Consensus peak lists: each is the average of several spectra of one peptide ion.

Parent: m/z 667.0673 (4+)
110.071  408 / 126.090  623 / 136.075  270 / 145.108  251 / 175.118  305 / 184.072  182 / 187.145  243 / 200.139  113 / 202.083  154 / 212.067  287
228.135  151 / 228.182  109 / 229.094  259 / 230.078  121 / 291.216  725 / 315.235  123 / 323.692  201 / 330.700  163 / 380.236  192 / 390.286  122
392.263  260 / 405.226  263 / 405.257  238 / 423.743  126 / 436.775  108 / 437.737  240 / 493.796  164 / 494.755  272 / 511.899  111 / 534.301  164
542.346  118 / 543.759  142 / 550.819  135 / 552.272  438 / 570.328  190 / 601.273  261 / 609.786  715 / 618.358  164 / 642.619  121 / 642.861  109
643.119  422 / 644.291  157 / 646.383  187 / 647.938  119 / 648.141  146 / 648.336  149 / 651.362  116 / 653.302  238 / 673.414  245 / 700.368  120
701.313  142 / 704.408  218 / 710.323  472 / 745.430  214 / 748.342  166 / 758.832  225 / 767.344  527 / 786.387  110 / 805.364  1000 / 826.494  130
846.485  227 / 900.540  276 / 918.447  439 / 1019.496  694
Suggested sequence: [+144.1021]-K[+144.1021]GGDNNNDDSNNITIGNNDVMR
Confidence in the match: 99%
Calculated monoisotopic mass: 2664.2402 Da | Bond coverage: 14 of 21 | Residues whose order the peaks leave open: K1-D4, N17-D19, V20-M21
Assignments: 805.364 is y(7); 609.786 is b(9) 2+; 1019.496 is y(9); 767.344 is b(12) 2+; 710.323 is b(11) 2+; 918.447 is y(8); 552.272 is b(8) 2+; 175.118 is y(1); 494.755 is b(7) 2+; 405.226 is y(3); 601.273 is b(9)-NH3 2+; 229.094 is int NN; 145.108 is cleaved tag; 437.737 is b(6) 2+; 653.302 is b(10) 2+; 758.832 is b(12)-NH3 2+; 323.692 is b(4) 2+; 646.383 is b(4); 184.072 is int SN-H2O; 748.342 is y(6); 644.291 is b(10)-H2O 2+; 202.083 is int SN; 228.135 is int NI; 543.759 is b(8)-NH3 2+; 701.313 is b(11)-H2O 2+; 230.078 is int DN; 200.139 is int NI-CO

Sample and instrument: Origin (species): Plasmodium falciparum. The fragments were produced by HCD.